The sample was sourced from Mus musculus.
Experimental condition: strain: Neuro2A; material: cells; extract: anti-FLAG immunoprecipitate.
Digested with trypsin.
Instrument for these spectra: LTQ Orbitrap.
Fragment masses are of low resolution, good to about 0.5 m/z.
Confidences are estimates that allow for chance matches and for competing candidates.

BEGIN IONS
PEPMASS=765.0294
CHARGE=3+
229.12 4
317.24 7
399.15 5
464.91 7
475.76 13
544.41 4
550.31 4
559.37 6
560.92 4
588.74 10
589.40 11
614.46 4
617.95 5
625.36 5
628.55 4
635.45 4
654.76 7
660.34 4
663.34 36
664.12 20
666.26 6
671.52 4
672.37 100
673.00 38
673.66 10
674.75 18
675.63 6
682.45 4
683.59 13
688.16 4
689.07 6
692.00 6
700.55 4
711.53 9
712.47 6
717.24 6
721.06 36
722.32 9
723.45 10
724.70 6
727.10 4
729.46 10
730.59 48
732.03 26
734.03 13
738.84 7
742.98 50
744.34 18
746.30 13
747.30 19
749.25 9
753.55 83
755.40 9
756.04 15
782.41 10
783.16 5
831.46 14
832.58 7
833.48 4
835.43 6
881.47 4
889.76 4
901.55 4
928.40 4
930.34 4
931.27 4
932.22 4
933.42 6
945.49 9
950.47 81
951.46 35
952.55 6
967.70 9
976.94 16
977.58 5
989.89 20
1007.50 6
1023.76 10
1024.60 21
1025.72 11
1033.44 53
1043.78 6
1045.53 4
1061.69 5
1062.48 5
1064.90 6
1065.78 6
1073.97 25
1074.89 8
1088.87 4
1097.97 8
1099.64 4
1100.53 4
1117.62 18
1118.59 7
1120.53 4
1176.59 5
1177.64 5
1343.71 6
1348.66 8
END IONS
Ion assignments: 317.24 y3 +AVK | 544.41 y5 +QV | 831.46 y8 +TGE | 945.49 y9 +N | 1117.62 y11 +GD | 559.37 y11^2+ | 1343.71 y13 +PE | 976.94 y17^2+ | 1033.44 y18^2+ +L | 1097.97 y19^2+ +E | 229.12 b2 +VE | 835.43 b6 | 950.47 b7 +D | 475.76 b7^2+ | 1176.59 b9 +PE | 588.74 b9^2+ | 1348.66 b11 +GD | 674.75 b11^2+ | 732.03 b12^2+ +N | 782.41 b13^2+ +T | 1024.60 b18^2+ | 1073.97 b19^2+ +V | 1100.53 y11-NH3 | 663.34 y13-H2O^2+ | 721.06 y14-H2O^2+ | 967.70 y17-H2O^2+ | 933.42 b7-NH3 | 672.37 b5 or y13^2+ | 832.58 y8 M+1 | 951.46 b7 M+1 | 1118.59 y11 M+1
Candidates:
1) VELC(+71.04)RYDPEGDNTGEQVAVK, fair